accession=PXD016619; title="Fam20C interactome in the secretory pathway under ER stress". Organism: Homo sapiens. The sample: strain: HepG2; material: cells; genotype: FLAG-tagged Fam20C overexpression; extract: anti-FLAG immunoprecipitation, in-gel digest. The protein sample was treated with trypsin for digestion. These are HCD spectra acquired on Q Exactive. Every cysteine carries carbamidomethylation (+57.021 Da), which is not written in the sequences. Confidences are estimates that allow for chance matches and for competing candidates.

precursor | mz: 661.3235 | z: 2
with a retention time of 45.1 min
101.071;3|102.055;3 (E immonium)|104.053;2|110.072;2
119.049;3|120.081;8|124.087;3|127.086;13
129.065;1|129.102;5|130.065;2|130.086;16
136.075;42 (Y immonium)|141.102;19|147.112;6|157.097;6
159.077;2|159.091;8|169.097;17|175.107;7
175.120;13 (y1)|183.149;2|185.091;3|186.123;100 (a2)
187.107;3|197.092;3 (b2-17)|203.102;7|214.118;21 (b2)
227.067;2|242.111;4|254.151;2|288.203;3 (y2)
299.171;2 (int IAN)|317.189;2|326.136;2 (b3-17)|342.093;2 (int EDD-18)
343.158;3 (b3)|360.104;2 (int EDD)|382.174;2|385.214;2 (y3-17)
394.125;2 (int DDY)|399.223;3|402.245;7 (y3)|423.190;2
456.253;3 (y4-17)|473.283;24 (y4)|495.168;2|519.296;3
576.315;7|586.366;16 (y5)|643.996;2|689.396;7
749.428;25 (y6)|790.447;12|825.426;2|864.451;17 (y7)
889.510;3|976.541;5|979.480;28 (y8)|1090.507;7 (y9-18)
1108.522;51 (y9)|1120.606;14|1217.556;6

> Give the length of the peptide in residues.
11 residues long.

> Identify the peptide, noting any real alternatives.
NVEDDYIANLR, probability 0.99

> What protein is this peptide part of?
DnaJ homolog subfamily B member 12 (DNAJB12, Q9NXW2), residues 316 to 326.

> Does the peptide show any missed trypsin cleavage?
Zero missed sites.

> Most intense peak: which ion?
m/z 186.123 corresponds to a2, i.e. the first 2 residues (NV), charge 1+, minus CO.

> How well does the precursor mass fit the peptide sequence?
The computed m/z is 661.3228; the error is therefore +1.1 ppm.